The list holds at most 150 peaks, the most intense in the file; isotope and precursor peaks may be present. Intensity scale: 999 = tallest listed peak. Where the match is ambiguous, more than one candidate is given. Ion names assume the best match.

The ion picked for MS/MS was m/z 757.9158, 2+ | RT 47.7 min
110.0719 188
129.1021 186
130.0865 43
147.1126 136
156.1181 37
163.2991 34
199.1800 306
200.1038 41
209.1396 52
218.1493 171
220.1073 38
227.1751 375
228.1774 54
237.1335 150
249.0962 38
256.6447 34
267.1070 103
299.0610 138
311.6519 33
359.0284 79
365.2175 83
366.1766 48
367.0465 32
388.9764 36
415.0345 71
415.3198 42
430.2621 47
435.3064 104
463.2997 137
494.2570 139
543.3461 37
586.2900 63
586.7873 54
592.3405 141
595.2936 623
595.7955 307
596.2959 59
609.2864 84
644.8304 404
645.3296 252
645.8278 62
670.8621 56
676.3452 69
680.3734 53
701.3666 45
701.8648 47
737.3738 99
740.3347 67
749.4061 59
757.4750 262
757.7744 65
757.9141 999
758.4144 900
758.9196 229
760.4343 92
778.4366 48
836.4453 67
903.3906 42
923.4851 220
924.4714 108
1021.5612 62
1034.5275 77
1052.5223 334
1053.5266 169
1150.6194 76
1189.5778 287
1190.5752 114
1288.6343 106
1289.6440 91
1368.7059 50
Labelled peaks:
110.0719,imm. H
129.1021,y1-H2O
130.0865,y1-NH3
147.1126,y1
199.1800,a2
209.1396,internal-VH-CO
218.1493,y2
227.1751,b2
228.1774,b2+i
237.1335,internal-VH
249.0962,internal-HE-H2O
267.1070,internal-HE
365.2175,y3
366.1766,internal-VHE
435.3064,a4
463.2997,b4
494.2570,y4
586.2900,y10-H2O^2
586.7873,y10-H2O^2+i
592.3405,b5
595.2936,y10^2
595.7955,y10^2+i
596.2959,y10^2+2i
609.2864,y5
644.8304,y11^2
645.3296,y11^2+i
645.8278,y11^2+2i
676.3452,b12-NH3^2
701.3666,y12^2
701.8648,y12^2+i
737.3738,y6
749.4061,precursor-NH3^2
757.9141,precursor^2
758.4144,precursor^2+i
758.9196,precursor^2+2i
760.4343,b7-H2O
778.4366,b7
836.4453,y7
923.4851,y8
1021.5612,b9
1034.5275,y9-H2O
1052.5223,y9
1053.5266,y9+i
1150.6194,b10
1189.5778,y10
1190.5752,y10+i
1288.6343,y11
1289.6440,y11+i
1368.7059,b12
Peptide call: LIVHESVKDEFAK (confident)
PTMs: none | Theoretical neutral mass: 1513.8140 Da | Mass error: +2.0 ppm | Source protein: Aldehyde dehydrogenase (BATR1942_20665, A0ABN3ZJD4) | Species: Bacillus atrophaeus | Order not shown by the fragments: none

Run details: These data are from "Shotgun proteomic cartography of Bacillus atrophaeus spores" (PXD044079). The sample was obtained from Bacillus atrophaeus ATCC 9372. Proteolysis was carried out with trypsin. Which instrument? Q Exactive HF.